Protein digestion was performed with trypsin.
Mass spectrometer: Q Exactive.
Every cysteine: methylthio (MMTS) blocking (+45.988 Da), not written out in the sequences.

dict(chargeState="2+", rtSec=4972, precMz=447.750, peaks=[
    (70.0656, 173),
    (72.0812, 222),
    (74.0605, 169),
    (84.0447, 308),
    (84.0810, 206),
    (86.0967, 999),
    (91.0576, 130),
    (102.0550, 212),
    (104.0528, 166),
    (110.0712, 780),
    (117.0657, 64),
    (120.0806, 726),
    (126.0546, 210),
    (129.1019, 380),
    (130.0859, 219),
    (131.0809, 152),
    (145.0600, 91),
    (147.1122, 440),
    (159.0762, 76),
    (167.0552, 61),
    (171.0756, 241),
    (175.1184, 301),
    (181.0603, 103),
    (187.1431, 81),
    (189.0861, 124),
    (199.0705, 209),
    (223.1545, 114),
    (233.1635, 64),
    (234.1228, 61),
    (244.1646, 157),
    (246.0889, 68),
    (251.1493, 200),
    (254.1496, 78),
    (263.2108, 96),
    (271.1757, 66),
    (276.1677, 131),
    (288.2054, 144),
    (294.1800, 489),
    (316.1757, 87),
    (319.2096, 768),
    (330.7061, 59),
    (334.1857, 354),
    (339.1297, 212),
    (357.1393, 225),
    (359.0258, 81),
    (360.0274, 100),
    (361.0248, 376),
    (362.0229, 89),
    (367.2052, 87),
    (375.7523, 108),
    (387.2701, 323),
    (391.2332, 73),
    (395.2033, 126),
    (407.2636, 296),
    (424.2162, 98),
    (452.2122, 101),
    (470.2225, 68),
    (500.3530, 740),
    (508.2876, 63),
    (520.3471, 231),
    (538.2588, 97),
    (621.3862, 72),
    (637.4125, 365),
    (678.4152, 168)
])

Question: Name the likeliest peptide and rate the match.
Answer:
#1 ESGTLLFK [secure]

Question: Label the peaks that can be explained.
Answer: 147.1122 = y1, 294.1800 = y2, 407.2636 = y3, 520.3471 = y4, 678.4152 = y6, 129.1019 = y1-H2O, 130.0859 = y1-NH3, 276.1677 = y2-H2O, 330.7061 = y6-H2O++, 199.0705 = b2-H2O, 357.1393 = b4-H2O, 470.2225 = b5-H2O, 102.0550 = a1, 189.0861 = a2, 74.0605 = imm. T, 84.0447 = imm. E-H2O, 84.0810 = imm. K-NH3, 86.0967 = imm. L/I, 120.0806 = imm. F

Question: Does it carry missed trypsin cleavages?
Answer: Missed sites: 0.

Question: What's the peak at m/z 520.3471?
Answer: The ion at m/z 520.3471 is y4, corresponding to the last 4 residues (LLFK), charge 1+.

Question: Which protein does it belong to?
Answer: Peptidyl-prolyl cis-trans isomerase CYP7 (CPR7, P47103), residues 245 to 252.

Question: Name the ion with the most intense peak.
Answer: Ion: imm. L/I. m/z: 86.0967. Corresponds to the immonium ion of leucine or isoleucine.